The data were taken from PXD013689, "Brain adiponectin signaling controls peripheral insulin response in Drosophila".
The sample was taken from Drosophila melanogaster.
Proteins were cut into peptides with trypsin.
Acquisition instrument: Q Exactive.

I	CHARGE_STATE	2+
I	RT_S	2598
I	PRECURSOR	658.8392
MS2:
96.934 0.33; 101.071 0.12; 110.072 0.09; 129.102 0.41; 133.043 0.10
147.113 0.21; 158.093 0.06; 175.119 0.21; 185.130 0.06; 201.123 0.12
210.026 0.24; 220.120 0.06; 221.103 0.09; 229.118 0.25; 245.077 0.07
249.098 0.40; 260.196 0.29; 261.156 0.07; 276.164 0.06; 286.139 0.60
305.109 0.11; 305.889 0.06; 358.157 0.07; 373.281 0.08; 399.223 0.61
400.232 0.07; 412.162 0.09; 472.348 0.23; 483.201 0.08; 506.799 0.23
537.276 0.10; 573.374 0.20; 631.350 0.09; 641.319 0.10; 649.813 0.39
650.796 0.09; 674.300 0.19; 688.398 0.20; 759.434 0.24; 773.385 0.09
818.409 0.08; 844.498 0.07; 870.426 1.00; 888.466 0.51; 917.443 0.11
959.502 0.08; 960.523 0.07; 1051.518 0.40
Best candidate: LDEAEAN[Deamidated]ALKGGK (99%)
Modifications: deamidation on N7 | Backbone bonds with an ion: 7 of 12 | Neutral mass: 1315.664 Da
Fragment annotation:
mz,ion
129.102,y1-H2O
147.113,y1
201.123,a2
229.118,b2
261.156,y3
358.157,b3
573.374,y6
688.398,y7
759.434,y8